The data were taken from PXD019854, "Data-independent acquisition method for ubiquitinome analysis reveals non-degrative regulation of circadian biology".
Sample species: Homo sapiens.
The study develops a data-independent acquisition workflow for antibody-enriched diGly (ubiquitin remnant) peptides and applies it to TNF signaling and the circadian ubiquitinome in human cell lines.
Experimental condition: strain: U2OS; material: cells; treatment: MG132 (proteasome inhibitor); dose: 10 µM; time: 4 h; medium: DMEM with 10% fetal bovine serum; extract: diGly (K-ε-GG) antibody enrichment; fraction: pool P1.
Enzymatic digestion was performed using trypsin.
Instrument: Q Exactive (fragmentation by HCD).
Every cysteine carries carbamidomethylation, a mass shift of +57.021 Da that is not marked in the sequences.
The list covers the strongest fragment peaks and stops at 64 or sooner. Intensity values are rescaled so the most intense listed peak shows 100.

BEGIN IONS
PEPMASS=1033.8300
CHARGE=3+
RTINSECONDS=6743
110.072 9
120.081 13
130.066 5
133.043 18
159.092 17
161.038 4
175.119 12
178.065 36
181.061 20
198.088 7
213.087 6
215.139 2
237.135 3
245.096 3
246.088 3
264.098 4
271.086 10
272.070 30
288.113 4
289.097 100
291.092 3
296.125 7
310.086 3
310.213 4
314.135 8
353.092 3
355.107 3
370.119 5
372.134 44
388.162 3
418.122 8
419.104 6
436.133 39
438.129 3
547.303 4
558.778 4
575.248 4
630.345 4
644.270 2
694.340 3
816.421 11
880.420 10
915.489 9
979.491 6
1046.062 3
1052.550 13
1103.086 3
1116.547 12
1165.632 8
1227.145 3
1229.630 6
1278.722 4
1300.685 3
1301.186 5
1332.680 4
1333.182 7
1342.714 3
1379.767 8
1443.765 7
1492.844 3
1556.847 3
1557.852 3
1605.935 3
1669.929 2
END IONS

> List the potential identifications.
1. CQM(ox)PDTFNSWFLITLLHVWM(ox)CLVR - 0.99

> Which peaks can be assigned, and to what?
b2 289.10 | b3-CH4SO 372.13 | b3 436.13 | b2-NH3 272.07 | a1 133.04 | imm. W 159.09 | y8-CH4SO 1052.55 | imm. F 120.08 | y1 175.12 | y8 1116.55 | y6-CH4SO 816.42 | b2-H2O 271.09 | y6 880.42 | imm. H 110.07 | y7-CH4SO 915.49 | y11-CH4SO 1379.77 | int PDT 314.14 | y9-CH4SO 1165.63 | b3-H2O 418.12 | y21 2+ iso1 1333.18 | int PDT-H2O 296.13 | y11 1443.77 | int PD 213.09 | b3-NH3 419.10 | y7 979.49 | y9 1229.63 | y21-CH4SO 2+ iso1 1301.19 | y8 2+ 558.78 | int PDTFN 575.25 | y5-CH4SO 630.35 | y4 547.30 | y10-CH4SO 1278.72 | y21 2+ 1332.68 | y12 iso1 1557.85 | y12-CH4SO 1492.84 | y10 1342.71 | y13-CH4SO 1605.94 | y12 1556.85 | int M(ox)P 245.10 | y21-CH4SO 2+ 1300.69 | int HV 237.14 | y5 694.34 | int NSW 388.16 | y13 1669.93 | int IT 215.14